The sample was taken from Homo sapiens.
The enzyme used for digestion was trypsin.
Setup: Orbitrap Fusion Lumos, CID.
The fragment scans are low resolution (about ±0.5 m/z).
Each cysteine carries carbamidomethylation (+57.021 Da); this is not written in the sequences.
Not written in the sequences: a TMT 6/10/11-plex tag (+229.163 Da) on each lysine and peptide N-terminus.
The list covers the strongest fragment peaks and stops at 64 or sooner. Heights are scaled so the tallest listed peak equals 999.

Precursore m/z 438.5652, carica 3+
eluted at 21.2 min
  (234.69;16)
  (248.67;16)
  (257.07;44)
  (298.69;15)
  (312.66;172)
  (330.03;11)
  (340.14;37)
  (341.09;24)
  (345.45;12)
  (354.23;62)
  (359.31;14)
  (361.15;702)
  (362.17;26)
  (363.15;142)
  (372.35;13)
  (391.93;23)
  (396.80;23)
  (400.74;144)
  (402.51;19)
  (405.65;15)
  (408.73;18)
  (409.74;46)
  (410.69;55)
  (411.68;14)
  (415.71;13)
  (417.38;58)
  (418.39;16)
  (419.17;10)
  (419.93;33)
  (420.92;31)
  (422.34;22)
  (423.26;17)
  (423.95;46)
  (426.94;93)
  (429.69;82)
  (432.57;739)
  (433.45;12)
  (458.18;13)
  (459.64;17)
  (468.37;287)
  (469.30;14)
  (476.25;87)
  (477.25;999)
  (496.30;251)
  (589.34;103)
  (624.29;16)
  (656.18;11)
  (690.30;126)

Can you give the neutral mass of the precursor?
The calculation (m/z − 1.00728) × 3 returns 1312.674 Da.

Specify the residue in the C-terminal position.
R = arginine.

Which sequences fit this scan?
EHQTLDWR (99%)

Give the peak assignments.
y2 +WR at 361.15 | y3 +D at 476.25 | y4 +L at 589.34 | y5 +T at 690.30 | y6++ +Q at 409.74 | b2 +EH at 496.30 | b3++ +Q at 312.66 | b4++ +T at 363.15 | b5++ +L at 419.93 | b6++ +D at 477.25 | y6-H2O++ at 400.74 | b4-H2O++ at 354.23 | b6-H2O++ or a2 at 468.37 | parent-H2O+++ at 432.57 | y2 isotope at 362.17

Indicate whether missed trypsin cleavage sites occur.
Missed sites: 0.

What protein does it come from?
Programmed cell death protein 2 (PDCD2, Q16342), residues 158 to 165.